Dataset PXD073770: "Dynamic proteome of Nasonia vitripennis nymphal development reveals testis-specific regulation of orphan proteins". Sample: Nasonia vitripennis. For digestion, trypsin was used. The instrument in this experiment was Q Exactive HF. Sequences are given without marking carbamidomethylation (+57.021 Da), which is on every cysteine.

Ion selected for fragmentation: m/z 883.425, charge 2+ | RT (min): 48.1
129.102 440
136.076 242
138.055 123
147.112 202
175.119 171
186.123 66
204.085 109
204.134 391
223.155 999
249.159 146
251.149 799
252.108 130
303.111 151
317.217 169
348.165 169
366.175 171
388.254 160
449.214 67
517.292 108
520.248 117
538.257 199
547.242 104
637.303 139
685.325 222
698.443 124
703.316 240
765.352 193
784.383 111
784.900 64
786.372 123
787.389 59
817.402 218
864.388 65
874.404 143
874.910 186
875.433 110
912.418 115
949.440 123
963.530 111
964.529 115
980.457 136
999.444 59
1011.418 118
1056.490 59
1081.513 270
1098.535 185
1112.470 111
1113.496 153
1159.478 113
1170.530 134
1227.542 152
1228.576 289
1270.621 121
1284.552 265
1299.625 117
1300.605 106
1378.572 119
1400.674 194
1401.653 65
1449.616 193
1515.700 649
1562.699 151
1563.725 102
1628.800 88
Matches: {"HIDTAFTYGNEEAIGK": "99%"}
Elemental formula: C78H116N20O27
Monoisotopic mass: 1764.8319 Da
Explained intensity: 65%
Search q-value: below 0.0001
From protein: NADP-dependent oxidoreductase domain-containing protein (100114086, A0A7M7GCF8)
Order not fixed by the main ion series: G9-E11
Identified fragments: 147.11 y1, 204.13 y2, 317.22 y3, 388.25 y4, 517.29 y5, 817.40 y8, 980.46 y9, 1081.51 y10, 1228.58 y11, 1299.63 y12, 1400.67 y13, 1515.70 y14, 1628.80 y15, 251.15 b2, 366.18 b3, 538.26 b5, 685.33 b6, 786.37 b7, 949.44 b8, 1378.57 b12, 1449.62 b13, 1562.70 b14, 129.10 y1-H2O, 186.12 y2-H2O, 348.17 b3-H2O, 449.21 b4-H2O, 520.25 b5-H2O, 223.16 a2, 874.40 parent-H2O^2+, 874.91 parent-NH3^2+, 136.08 Imm-Y